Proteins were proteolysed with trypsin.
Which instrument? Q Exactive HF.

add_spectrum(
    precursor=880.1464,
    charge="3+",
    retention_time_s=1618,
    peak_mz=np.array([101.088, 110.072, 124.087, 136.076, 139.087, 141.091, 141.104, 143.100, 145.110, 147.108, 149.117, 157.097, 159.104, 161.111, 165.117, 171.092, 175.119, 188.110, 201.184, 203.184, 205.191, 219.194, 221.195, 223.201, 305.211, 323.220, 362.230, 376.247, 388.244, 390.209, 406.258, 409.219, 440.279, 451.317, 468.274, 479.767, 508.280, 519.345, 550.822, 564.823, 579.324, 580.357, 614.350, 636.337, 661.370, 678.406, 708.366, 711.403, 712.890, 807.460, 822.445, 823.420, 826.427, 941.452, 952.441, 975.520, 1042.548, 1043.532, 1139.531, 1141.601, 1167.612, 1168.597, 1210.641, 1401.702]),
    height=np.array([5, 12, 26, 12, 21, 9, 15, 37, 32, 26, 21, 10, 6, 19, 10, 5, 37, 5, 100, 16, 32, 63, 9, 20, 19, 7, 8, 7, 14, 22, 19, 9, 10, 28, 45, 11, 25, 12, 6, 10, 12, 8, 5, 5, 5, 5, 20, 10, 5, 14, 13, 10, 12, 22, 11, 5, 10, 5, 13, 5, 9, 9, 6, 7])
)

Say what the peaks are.
y1 +R (175.119), y3 +AY (409.219), y5 +GI (579.324), y6 +E (708.366), y8 +ED (952.441), b1 +(+304.21)-T (406.258), b2 +I (519.345), b5 +STD (822.445), b7 +YG (1042.548), b8 +V (1141.601), Imm-Y (136.076), tag ion (305.211)

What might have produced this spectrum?
  (+304.21)-TISTDYGVLK(+304.21)EDEGIAYR [99%]